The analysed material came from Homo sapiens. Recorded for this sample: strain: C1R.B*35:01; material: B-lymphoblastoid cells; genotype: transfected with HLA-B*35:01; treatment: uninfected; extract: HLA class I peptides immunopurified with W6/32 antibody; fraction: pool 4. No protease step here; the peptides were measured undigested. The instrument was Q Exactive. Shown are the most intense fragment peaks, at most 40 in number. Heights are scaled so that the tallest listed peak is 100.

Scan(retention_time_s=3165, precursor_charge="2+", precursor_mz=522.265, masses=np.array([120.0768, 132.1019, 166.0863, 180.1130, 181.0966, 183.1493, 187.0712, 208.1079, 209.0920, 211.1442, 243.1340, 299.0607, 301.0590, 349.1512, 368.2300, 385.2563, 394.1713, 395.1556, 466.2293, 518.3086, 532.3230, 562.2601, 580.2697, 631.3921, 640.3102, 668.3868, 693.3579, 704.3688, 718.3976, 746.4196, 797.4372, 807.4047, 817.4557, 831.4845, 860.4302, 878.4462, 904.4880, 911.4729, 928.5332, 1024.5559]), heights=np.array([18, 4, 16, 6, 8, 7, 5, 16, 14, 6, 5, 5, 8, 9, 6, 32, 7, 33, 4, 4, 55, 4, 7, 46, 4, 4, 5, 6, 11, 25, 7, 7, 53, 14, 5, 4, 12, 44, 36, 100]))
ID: EAHLELNAF (confidence 90%)
Formula: C47H70N12O15
Calculated mass: 1042.5084 Da
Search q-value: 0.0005
Measured neutral mass: 1042.515 Da
What each peak is: y1 at 166.0863, b5-H2O at 562.2601, b5 at 580.2697, b6 at 693.3579, b7 at 807.4047, b8-H2O at 860.4302, b8 at 878.4462
Probable co-eluting peptide: QPADVFPRL, 2+, precursor 521.79. Ions: y1 at 132.1019, y3 at 385.2563, y4 at 532.3230, y5 at 631.3921, y6 at 746.4196, y7 at 817.4557, b8 at 911.4729